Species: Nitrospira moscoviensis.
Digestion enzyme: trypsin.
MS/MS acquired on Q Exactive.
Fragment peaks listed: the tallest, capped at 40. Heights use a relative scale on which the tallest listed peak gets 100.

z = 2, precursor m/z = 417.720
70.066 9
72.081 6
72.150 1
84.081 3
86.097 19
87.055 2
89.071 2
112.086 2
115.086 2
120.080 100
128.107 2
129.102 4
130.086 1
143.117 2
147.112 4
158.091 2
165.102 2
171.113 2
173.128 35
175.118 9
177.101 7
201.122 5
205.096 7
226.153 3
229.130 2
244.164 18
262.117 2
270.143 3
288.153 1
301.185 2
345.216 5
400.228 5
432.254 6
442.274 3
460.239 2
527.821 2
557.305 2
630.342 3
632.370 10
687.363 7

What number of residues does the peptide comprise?
Residues: 8.

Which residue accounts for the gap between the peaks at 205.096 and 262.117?
A residue mass of 57.021, that of glycine (G), matches the observed gap of 57.021.

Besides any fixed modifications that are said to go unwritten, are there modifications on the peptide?
Modifications to report: none.

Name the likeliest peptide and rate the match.
FGGLDTPK [near certain]

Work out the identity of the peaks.
imm(P)	70.07
imm(K-NH3)	84.08
imm(L/I)	86.10
imm(F)	120.08
y1-H2O	129.10
y1-NH3	130.09
int GL-CO	143.12
y1	147.11
int GL	171.11
a2	177.10
b2	205.10
y2-H2O	226.15
y2	244.16
b3	262.12
y3	345.22
y4	460.24
y6	630.34
y7	687.36